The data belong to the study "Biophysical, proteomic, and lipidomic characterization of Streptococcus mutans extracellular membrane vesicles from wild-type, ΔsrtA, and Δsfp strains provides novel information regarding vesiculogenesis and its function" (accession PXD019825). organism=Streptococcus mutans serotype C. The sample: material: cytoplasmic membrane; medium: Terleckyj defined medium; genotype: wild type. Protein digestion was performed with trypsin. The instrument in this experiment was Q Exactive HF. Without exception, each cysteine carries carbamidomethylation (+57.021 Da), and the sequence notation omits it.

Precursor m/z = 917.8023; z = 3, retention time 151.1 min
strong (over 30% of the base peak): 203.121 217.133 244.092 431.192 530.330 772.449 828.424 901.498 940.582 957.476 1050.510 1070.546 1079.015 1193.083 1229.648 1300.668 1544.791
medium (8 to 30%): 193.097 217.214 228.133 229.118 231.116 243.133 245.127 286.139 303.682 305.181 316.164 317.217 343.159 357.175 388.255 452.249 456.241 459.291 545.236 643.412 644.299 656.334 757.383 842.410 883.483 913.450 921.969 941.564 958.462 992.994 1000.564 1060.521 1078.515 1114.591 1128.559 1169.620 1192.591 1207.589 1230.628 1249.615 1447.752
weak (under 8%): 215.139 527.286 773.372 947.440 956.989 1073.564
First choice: LDGAVLASDAFFPFADNVEEIAAAGIK
Probability: 0.99
Could also be: n/a
Chemical formula: C126H191N29O40
Monoisotopic mass: 2750.3803 Da
Precursor mass error: +1.7 ppm
Explained intensity: 47%
Source protein: Bifunctional purine biosynthesis protein PurH (purH, Q8DWK8)
Protein's organism: Streptococcus mutans
Residues whose order the peaks leave open: L1-D2, L6-D9, G25-K27
Peak assignments:
mz,ion
317.217,y3
388.255,y4
459.291,y5
530.330,y6
643.412,y7
772.449,y8
901.498,y9
1000.564,y10
1114.591,y11
1229.648,y12
1300.668,y13
1447.752,y14
1544.791,y15
229.118,b2
286.139,b3
357.175,b4
456.241,b5
842.410,b9
913.450,b10
1060.521,b11
1207.589,b12
883.483,y9-H2O
228.133,int(GAV)
244.092,int(DGA)
316.164,int(PFA)
343.159,int(NVE)
431.192,int(PFAD)
545.236,int(PFADN)
644.299,int(PFADNV)